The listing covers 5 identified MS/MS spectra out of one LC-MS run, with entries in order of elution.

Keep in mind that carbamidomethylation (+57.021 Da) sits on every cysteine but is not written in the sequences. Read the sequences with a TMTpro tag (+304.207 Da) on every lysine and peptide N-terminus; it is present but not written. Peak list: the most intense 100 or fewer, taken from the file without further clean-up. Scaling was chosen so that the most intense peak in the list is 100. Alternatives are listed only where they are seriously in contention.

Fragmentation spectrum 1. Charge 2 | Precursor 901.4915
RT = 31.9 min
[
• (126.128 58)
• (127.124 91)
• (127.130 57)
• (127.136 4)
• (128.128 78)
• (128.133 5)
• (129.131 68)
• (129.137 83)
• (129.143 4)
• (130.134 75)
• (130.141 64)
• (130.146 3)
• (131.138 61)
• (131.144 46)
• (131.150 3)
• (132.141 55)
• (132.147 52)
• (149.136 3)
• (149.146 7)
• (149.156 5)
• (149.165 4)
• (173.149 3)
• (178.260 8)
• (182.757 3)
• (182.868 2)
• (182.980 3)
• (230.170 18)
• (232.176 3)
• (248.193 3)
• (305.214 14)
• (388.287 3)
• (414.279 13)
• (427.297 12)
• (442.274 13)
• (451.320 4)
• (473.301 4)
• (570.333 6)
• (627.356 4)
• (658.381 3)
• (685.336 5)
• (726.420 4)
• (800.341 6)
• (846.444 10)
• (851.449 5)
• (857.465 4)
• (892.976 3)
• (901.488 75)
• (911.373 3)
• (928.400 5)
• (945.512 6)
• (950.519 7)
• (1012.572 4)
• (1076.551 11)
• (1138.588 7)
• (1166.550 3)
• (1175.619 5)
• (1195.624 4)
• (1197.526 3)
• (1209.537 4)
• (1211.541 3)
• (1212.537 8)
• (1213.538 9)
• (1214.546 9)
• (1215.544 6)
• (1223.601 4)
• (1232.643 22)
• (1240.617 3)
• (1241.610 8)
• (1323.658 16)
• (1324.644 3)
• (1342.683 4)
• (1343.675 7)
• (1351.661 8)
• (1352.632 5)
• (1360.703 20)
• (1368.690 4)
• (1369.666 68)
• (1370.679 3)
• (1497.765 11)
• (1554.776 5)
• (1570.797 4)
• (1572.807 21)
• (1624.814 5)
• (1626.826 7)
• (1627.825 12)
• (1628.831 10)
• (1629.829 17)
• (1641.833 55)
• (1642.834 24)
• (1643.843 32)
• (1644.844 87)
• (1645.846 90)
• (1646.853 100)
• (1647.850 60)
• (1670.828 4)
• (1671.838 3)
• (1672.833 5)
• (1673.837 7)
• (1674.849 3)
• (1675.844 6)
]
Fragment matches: {"451.320": "y1 +K", "1076.551": "y6", "1232.643": "y7 +R", "1360.703": "y8 +Q", "442.274": "b1 +H", "570.333": "b2 +Q", "726.420": "b3 +R", "1351.661": "b8", "1342.683": "y8-H2O", "1343.675": "y8-NH3", "414.279": "a1", "892.976": "parent-NH3(2+)", "901.488": "parent(2+)", "305.214": "intact tag", "126.128": "tag reporter", "127.124": "tag reporter", "127.130": "tag reporter", "127.136": "tag reporter", "128.128": "tag reporter", "128.133": "tag reporter", "129.131": "tag reporter", "129.137": "tag reporter", "129.143": "tag reporter", "130.134": "tag reporter", "130.141": "tag reporter", "130.146": "tag reporter", "131.138": "tag reporter", "131.144": "tag reporter", "131.150": "tag reporter", "132.141": "tag reporter", "132.147": "tag reporter"}
Rank 1: HQRTHEEEK, 85%

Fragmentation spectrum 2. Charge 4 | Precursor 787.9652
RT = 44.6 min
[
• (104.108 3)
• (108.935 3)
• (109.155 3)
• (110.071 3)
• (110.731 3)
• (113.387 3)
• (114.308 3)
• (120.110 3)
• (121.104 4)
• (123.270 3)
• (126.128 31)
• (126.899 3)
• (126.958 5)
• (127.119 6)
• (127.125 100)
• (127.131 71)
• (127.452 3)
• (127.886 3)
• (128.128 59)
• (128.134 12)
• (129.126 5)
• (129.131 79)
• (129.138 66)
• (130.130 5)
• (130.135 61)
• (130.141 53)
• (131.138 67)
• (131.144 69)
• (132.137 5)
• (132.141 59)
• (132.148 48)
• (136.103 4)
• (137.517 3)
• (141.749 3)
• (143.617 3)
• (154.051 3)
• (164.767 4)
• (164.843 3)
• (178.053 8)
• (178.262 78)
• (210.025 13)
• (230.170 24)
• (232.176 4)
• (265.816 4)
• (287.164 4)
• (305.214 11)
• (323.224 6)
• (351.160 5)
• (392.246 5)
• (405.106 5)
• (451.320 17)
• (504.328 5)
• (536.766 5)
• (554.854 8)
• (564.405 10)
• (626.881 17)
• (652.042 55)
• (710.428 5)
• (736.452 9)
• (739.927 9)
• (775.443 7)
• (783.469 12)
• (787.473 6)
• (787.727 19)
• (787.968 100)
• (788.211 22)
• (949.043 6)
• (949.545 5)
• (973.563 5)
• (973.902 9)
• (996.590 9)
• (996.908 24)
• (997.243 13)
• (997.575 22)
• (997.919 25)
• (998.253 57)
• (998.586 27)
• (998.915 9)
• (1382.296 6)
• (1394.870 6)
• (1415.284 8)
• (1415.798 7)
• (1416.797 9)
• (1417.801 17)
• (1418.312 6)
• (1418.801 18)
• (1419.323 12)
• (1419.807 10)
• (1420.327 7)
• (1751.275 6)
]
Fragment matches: {"451.320": "y1 +K", "564.405": "y2 +L", "736.452": "y4 +GD", "949.043": "y13(2+)", "504.328": "b5(2+)", "554.854": "b6(2+) +T", "626.881": "b8(2+) +GS", "739.927": "b10(2+) +PE", "775.443": "b11(2+) +A", "787.968": "parent(4+)", "305.214": "intact tag", "126.128": "tag reporter", "127.119": "tag reporter", "127.125": "tag reporter", "127.131": "tag reporter", "128.128": "tag reporter", "128.134": "tag reporter", "129.126": "tag reporter", "129.131": "tag reporter", "129.138": "tag reporter", "130.130": "tag reporter", "130.135": "tag reporter", "130.141": "tag reporter", "131.138": "tag reporter", "131.144": "tag reporter", "132.137": "tag reporter", "132.141": "tag reporter", "132.148": "tag reporter", "949.545": "y13(2+)+i"}
Rank 1: GKGGVTGSPEASISGSKGDLK, 90%

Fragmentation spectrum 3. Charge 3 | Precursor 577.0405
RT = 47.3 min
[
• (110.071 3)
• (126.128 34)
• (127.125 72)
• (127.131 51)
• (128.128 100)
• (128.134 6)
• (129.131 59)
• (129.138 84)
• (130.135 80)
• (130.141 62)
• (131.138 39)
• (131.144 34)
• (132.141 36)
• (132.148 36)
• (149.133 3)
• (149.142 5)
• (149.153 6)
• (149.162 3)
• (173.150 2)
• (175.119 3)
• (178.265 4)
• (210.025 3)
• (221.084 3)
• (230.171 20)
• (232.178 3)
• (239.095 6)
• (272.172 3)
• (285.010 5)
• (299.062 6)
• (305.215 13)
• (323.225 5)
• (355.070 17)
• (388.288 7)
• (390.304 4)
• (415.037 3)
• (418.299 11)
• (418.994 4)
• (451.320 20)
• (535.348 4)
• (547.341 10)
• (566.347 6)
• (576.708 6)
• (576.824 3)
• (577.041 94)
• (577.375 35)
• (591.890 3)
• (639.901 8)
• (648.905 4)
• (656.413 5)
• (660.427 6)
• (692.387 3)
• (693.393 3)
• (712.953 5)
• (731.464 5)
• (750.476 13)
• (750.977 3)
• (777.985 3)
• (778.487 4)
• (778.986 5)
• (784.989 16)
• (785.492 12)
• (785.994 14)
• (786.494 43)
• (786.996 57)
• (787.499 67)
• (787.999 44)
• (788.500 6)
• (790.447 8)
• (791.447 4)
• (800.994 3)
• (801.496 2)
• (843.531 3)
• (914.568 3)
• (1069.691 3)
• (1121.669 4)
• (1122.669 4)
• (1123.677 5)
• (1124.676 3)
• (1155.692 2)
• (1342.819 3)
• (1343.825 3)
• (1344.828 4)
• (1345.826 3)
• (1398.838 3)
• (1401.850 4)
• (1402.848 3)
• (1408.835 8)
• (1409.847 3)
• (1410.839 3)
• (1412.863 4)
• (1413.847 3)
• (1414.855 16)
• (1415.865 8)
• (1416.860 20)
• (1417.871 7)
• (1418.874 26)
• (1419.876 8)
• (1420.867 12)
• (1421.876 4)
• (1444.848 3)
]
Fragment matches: {"451.320": "y1 +K", "566.347": "y2 +D", "1069.691": "y4 +AK", "535.348": "y4(2+)", "591.890": "y5(2+) +I", "656.413": "y6(2+) +E", "418.299": "b1 +L", "547.341": "b2 +E", "660.427": "b3 +I", "731.464": "b4 +A", "639.901": "b6(2+) +KD", "390.304": "a1", "577.041": "parent(3+)", "305.215": "intact tag", "126.128": "tag reporter", "127.125": "tag reporter", "127.131": "tag reporter", "128.128": "tag reporter", "128.134": "tag reporter", "129.131": "tag reporter", "129.138": "tag reporter", "130.135": "tag reporter", "130.141": "tag reporter", "131.138": "tag reporter", "131.144": "tag reporter", "132.141": "tag reporter", "132.148": "tag reporter", "577.375": "parent(3+)+i"}
Rank 1: LEIAKDK, 90%

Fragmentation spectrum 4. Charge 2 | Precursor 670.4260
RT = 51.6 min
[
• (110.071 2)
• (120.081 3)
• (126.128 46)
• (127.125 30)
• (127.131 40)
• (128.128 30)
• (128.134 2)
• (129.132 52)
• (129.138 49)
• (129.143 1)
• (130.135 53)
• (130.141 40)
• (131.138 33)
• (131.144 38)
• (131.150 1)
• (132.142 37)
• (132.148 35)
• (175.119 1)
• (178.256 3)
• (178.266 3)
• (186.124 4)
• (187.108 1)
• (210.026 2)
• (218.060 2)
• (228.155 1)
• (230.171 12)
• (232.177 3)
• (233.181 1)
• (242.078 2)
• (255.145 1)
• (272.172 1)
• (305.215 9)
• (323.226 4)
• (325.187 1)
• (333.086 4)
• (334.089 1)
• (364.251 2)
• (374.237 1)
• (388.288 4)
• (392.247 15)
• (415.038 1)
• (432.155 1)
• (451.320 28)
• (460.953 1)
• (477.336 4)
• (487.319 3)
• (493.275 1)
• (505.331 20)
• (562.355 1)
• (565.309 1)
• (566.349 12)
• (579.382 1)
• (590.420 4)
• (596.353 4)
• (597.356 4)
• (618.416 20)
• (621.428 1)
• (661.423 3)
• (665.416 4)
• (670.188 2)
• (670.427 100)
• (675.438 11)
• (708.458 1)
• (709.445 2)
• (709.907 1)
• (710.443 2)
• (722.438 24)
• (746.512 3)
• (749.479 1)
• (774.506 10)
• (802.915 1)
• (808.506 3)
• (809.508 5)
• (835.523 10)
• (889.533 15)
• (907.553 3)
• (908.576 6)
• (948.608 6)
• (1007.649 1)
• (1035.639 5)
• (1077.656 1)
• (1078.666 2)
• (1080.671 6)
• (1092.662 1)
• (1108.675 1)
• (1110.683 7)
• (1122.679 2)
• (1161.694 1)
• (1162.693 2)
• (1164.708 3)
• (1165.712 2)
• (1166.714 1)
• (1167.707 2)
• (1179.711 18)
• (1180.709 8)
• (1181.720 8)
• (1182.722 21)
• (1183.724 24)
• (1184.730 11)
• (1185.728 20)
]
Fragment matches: {"451.320": "y1 +K", "566.349": "y2 +D", "665.416": "y3 +V", "722.438": "y4 +G", "835.523": "y5 +I", "948.608": "y6 +L", "392.247": "b1 +S", "505.331": "b2 +L", "618.416": "b3 +I", "675.438": "b4 +G", "774.506": "b5 +V", "889.533": "b6 +D", "487.319": "b2-H2O", "364.251": "a1", "477.336": "a2", "590.420": "a3", "746.512": "a5", "661.423": "parent-H2O(2+)", "670.427": "parent(2+)", "305.215": "intact tag", "126.128": "tag reporter", "127.125": "tag reporter", "127.131": "tag reporter", "128.128": "tag reporter", "128.134": "tag reporter", "129.132": "tag reporter", "129.138": "tag reporter", "129.143": "tag reporter", "130.135": "tag reporter", "130.141": "tag reporter", "131.138": "tag reporter", "131.144": "tag reporter", "131.150": "tag reporter", "132.142": "tag reporter", "132.148": "tag reporter"}
Rank 1: SLIGVDK, 99%

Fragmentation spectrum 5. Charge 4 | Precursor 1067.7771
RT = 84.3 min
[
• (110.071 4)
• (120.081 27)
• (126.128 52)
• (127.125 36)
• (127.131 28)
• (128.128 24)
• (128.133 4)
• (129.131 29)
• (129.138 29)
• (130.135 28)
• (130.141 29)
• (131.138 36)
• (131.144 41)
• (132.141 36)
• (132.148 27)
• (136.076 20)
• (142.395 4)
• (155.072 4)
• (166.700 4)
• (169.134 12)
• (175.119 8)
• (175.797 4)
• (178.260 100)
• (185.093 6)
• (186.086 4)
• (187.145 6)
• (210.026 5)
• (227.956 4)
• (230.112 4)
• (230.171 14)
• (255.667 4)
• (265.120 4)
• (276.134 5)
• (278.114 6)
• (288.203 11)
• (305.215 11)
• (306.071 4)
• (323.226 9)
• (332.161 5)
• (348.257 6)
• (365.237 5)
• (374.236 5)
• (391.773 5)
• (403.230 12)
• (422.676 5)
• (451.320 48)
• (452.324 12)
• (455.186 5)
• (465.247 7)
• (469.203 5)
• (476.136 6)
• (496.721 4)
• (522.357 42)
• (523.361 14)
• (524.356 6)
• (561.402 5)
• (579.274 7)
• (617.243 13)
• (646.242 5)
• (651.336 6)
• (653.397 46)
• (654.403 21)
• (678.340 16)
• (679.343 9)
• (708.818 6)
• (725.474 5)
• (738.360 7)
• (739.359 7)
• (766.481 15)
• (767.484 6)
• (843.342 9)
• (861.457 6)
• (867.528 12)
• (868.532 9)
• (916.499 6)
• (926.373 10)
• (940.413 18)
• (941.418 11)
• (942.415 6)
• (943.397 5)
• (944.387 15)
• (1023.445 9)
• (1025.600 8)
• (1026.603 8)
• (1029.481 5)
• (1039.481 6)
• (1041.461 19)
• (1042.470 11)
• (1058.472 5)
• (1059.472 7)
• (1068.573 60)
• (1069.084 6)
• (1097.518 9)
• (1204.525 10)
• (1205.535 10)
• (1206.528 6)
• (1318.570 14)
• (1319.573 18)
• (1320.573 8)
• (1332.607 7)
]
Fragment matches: {"451.320": "y1 +K", "522.357": "y2 +A", "653.397": "y3 +M", "766.481": "y4 +L", "867.528": "y5 +T", "1025.600": "y7 +GT", "465.247": "b1 +C", "738.360": "b3 +WS", "940.413": "b5 +SD", "1041.461": "b6 +T", "1204.525": "b7 +Y", "1318.570": "b8 +N", "1023.445": "b6-H2O", "579.274": "int PGVMHG", "110.071": "imm. H", "120.081": "imm. F", "136.076": "imm. Y", "305.215": "intact tag", "126.128": "tag reporter", "127.125": "tag reporter", "127.131": "tag reporter", "128.128": "tag reporter", "128.133": "tag reporter", "129.131": "tag reporter", "129.138": "tag reporter", "130.135": "tag reporter", "130.141": "tag reporter", "131.138": "tag reporter", "131.144": "tag reporter", "132.141": "tag reporter", "132.148": "tag reporter", "452.324": "y1+i", "523.361": "y2+i", "654.403": "y3+i", "739.359": "b3+i", "767.484": "y4+i", "868.532": "y5+i", "941.418": "b5+i", "942.415": "b5+2i", "1026.603": "y7+i", "1042.470": "b6+i", "1205.535": "b7+i", "1206.528": "b7+2i", "1319.573": "b8+i", "1320.573": "b8+2i"}
Rank 1: CWSSDTYNPVPGVMHGVPSSNNYQGGFGTTLMAK, 90%

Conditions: Organism of origin: Mus musculus. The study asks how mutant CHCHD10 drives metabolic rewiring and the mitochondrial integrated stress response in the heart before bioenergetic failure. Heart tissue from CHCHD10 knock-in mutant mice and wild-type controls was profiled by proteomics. Conditions of this sample: material: heart. Digestion was done with trypsin. For these measurements the instrument was Orbitrap Fusion Lumos and fragmentation was done by HCD.